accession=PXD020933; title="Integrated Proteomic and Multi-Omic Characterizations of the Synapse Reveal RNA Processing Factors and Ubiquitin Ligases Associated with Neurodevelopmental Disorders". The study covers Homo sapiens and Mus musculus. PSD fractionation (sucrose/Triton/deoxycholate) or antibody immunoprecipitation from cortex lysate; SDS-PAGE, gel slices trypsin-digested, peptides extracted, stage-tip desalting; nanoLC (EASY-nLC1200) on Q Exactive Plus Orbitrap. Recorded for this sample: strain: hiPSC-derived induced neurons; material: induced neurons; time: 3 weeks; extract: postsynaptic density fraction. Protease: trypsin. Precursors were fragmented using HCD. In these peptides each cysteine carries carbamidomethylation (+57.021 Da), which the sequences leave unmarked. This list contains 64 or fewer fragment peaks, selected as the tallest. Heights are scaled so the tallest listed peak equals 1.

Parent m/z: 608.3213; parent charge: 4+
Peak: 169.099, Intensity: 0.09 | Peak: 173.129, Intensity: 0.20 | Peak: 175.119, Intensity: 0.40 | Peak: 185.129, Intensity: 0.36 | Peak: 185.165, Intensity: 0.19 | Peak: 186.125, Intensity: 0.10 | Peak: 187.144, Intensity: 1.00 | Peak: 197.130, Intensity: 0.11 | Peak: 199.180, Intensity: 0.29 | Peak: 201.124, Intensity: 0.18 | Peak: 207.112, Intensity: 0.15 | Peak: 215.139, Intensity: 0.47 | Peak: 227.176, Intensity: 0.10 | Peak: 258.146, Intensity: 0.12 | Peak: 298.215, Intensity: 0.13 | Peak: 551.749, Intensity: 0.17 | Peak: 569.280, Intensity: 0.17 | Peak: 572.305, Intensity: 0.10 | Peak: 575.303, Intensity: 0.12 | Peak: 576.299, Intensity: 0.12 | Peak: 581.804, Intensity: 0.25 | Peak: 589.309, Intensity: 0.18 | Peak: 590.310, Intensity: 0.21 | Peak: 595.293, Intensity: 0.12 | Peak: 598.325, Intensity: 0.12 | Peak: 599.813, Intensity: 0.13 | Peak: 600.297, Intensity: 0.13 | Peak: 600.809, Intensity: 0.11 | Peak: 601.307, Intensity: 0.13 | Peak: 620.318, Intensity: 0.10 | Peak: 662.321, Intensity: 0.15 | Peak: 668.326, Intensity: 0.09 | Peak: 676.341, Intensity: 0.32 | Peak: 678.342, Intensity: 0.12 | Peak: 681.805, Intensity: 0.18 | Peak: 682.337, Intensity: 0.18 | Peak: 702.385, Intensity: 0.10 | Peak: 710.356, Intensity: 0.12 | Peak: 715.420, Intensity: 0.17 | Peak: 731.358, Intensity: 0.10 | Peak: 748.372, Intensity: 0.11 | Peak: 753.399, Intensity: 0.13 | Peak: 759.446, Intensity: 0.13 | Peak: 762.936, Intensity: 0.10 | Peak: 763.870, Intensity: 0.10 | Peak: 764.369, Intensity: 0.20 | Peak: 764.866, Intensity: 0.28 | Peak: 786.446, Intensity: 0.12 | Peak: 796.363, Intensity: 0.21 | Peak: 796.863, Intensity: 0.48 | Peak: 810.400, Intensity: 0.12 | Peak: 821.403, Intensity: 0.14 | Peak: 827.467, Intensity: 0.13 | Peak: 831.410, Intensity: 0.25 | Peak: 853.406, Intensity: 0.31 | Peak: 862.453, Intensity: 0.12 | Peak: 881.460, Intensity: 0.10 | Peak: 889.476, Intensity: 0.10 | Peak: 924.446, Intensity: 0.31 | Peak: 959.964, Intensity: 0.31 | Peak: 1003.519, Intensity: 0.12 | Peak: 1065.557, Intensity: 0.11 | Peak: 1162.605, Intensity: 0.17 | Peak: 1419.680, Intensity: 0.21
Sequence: TILALAGEGGKPCPPSQALQEHR, very high, 99%
Molecular formula: C104H172N32O33S | Calculated mass: 2429.2485 Da | Error: +3.1 ppm | Bond coverage: 10 of 22 | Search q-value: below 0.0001 | Taxon: Homo sapiens | Neutral mass: 2429.256 Da | Order not shown by the fragments: T1-I2, L3-L5, G7-E8, G9-K11, P12-C13, P14-S16, A18-L19, Q20-H22
Interpreted peaks:
ion	m/z
y1	175.119
y4	569.280
y6	753.399
y7	881.460
y10	1162.605
y10^2	581.804
y12	1419.680
y15^2	831.410
y17^2	924.446
y18^2	959.964
b2	215.139
b2-H2O	197.130
a2	187.144
int ILA	298.215